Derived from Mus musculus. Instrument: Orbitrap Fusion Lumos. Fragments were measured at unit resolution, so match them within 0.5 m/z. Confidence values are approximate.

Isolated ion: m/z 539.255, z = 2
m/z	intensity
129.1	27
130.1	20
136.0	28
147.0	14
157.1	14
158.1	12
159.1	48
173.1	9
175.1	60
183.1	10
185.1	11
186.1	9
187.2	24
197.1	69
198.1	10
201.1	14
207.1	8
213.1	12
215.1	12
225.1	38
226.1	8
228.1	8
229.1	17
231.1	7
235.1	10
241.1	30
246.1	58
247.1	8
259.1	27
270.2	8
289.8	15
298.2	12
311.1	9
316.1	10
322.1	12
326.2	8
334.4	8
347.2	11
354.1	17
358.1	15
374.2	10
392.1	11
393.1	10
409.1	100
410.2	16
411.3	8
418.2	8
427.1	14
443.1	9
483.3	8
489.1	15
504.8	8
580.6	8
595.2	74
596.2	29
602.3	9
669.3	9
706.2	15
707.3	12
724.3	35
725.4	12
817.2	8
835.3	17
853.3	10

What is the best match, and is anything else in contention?
1) (-h2o)-ELEEWYAR - very high, 99%

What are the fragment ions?
immonium Y (136.0); y1-18 (157.1); immonium W (159.1); y1 (175.1); a2 (197.1); b2-18 (207.1); b2 (225.1); y2-18 (228.1); y2-17 (229.1); y2 (246.1); y4^2+ (298.2); a3 (326.2); b3 (354.1); y3-17 (392.1); y3 (409.1); y3 M+1 (410.2); b4 (483.3); y4 (595.2); y4 M+1 (596.2); b5 (669.3); y5 (724.3); y5 M+1 (725.4); y6-18 (835.3); y6 (853.3)

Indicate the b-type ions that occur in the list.
b2, b3, b4 and b5.

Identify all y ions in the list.
y1, y2, y3, y4, y5 and y6.

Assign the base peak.
Ion: y3. m/z: 409.1. Corresponds to the last 3 residues (YAR), charge 1+.